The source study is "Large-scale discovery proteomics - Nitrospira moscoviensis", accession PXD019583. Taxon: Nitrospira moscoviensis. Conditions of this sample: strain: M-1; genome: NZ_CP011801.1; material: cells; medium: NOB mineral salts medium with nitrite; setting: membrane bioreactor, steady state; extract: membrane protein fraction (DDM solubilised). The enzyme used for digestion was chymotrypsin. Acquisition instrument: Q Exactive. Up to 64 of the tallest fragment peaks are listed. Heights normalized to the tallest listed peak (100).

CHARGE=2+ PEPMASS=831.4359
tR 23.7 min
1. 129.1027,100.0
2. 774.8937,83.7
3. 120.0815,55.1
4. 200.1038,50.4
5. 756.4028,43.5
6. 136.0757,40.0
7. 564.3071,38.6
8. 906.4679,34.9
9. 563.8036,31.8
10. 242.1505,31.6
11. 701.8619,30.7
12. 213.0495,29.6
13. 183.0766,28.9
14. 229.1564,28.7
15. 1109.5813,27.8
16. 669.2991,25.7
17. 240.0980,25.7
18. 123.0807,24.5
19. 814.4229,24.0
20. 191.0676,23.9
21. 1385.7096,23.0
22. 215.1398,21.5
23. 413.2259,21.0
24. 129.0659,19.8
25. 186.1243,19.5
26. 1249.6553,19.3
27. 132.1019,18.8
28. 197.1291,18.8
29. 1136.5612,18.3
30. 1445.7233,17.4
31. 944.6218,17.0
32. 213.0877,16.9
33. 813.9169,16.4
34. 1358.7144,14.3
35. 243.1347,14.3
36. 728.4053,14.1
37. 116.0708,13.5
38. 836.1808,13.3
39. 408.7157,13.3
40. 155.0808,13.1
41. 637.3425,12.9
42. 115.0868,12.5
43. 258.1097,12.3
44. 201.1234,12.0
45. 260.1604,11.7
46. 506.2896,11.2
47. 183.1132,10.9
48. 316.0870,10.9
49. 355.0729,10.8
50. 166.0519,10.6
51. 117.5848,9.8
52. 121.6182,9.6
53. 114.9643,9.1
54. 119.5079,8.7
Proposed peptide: AQGRLTEVRDFEQL
Chance of being right: 99%
Elemental formula: C71H116N22O24; Error: +2.4 ppm; Bonds covered: 9 of 13; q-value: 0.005; Species: Nitrospira moscoviensis; Observed mass: 1660.857 Da
Peak annotations:
- 132.1019: y1
- 260.1604: y2
- 906.4679: y7
- 1136.5612: y9
- 1249.6553: y10
- 200.1038: b2
- 413.2259: b4
- 756.4028: b7
- 506.2896: b9 2+
- 563.8036: b10 2+
- 637.3425: b11 2+
- 701.8619: b12 2+
- 242.1505: y2-H2O
- 243.1347: y2-NH3
- 1445.7233: y12-NH3
- 183.0766: b2-NH3
- 240.0980: b3-NH3
- 1109.5813: b10-NH3
- 728.4053: a7
- 120.0815: immonium F
- 564.3071: b10 2+ M+1